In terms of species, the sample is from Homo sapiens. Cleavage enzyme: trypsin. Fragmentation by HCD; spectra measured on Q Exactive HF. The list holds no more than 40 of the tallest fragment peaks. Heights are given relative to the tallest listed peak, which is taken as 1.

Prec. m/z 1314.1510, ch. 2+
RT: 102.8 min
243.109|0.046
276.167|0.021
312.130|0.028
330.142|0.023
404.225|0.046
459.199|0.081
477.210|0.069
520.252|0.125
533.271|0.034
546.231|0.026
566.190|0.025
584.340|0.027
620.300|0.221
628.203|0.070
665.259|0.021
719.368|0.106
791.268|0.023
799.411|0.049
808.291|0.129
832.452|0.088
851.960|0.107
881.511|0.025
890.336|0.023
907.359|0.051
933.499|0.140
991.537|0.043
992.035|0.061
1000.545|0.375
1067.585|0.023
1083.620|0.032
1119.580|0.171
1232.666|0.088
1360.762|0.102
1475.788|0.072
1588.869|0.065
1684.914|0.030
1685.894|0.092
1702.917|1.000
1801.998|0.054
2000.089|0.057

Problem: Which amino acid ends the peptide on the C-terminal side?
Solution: Arginine [R].

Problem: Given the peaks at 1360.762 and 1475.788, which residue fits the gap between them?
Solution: Delta = 115.026; match: aspartate (D) (residue mass 115.027).

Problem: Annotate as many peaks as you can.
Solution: b(2)+ = 243.109; y(2)+ = 276.167; b(3)-H2O+ = 312.130; b(3)+ = 330.142; y(3)+ = 404.225; b(4)-H2O+ = 459.199; b(4)+ = 477.210; y(4)+ = 533.271; y(5)+ = 620.300; b(5)+ = 628.203; y(6)+ = 719.368; b(7)-H2O+ = 808.291; y(7)+ = 832.452; y(14)++ = 851.960; b(8)-H2O+ = 907.359; y(8)+ = 933.499; y(17)-H2O++ = 991.537; y(17)-NH3++ = 992.035; y(17)++ = 1000.545; y(9)+ = 1119.580; y(10)+ = 1232.666; y(11)+ = 1360.762; y(12)+ = 1475.788; y(13)+ = 1588.869; y(14)-H2O+ = 1684.914; y(14)-NH3+ = 1685.894; y(14)+ = 1702.917; y(15)+ = 1801.998; y(17)+ = 2000.089

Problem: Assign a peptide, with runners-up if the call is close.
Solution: NQSFC(+47.98)PTVNLDKLWTLVSEQTR
Match confidence: strong

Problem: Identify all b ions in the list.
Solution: b2, b3, b4 and b5.

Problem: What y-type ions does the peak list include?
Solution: y2, y3, y4, y5, y6, y7, y8, y9, y10, y11, y12, y13, y14, y15 and y17.